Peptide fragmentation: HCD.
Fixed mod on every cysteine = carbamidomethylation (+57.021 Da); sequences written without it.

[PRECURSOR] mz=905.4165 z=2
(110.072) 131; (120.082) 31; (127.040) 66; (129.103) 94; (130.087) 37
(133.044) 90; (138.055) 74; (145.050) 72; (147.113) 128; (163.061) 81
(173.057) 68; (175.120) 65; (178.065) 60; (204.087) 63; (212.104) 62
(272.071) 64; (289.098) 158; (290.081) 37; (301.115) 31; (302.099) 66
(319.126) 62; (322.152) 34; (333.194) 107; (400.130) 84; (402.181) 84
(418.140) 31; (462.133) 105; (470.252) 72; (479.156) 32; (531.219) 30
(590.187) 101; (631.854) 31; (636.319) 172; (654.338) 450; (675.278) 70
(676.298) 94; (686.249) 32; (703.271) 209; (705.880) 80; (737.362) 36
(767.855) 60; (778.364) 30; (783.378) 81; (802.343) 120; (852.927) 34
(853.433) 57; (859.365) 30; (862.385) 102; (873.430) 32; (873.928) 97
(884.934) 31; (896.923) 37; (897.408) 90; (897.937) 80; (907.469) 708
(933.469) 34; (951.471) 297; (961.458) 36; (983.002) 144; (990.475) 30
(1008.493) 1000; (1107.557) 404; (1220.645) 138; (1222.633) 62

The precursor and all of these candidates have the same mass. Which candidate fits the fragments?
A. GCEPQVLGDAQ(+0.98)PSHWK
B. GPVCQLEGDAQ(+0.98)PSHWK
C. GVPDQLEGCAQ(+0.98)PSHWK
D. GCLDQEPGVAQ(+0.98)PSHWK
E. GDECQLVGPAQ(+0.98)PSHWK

The answer is E. Totals of matched b and y ions: 5 for A, 5 for B, 5 for C, 7 for D and 16 for E.

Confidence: 0.99
Ion assignments: immonium H (110.072), y(1)-H2O+ (129.103), y(1)-NH3+ (130.087), immonium C(cam) (133.044), y(1)+ (147.113), b(2)+ (173.057), internal-EC-H2O (272.071), internal-CQ (289.098), internal-EC (290.081), b(3)+ (302.099), internal-PSH (322.152), y(2)+ (333.194), internal-ECQ-H2O (400.130), internal-CQL (402.181), internal-ECQ (418.140), b(4)+ (462.133), y(3)+ (470.252), b(5)+ (590.187), y(5)+ (654.338), a(6)+ (675.278), b(6)-NH3+ (686.249), b(6)+ (703.271), y(6)+ (783.378), b(7)+ (802.343), b(8)+ (859.365), y(8)-H2O+ (933.469), y(8)+ (951.471), y(9)-H2O+ (990.475), y(9)+ (1008.493), y(10)+ (1107.557), y(11)+ (1220.645)